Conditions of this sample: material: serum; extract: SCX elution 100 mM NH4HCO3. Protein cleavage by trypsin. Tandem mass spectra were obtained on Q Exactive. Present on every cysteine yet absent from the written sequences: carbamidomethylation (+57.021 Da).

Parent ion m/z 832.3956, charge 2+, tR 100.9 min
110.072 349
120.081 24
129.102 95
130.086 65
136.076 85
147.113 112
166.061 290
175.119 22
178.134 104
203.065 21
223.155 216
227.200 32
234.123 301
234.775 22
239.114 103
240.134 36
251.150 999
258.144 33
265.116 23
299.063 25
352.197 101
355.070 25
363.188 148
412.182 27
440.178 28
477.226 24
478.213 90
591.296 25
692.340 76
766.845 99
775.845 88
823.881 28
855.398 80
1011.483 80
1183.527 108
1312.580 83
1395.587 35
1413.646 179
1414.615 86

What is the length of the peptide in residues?
Length: 15 residues.

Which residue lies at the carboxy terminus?
Lysine, symbol K.

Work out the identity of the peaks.
147.11 y1 | 363.19 y3 | 478.21 y4 | 591.30 y5 | 692.34 y6 | 855.40 y7 | 1011.48 y9 | 1183.53 y11 | 1312.58 y12 | 1413.65 y13 | 775.85 y14++ | 251.15 b2 | 352.20 b3 | 129.10 y1-H2O | 130.09 y1-NH3 | 258.14 y2-H2O | 766.85 y14-H2O++ | 223.16 a2 | 823.88 precursor-NH3++ | 203.07 int. N[Deamidated]S | 239.11 int. HT | 265.12 int. YT | 110.07 imm. H | 136.08 imm. Y

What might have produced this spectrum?
LHTEGDGVYTLN[Deamidated]SEK
Match confidence: 0.99

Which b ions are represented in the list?
b2 and b3.

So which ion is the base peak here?
The identity of the m/z 251.150 peak is b2: the first 2 residues (LH), charge 1+.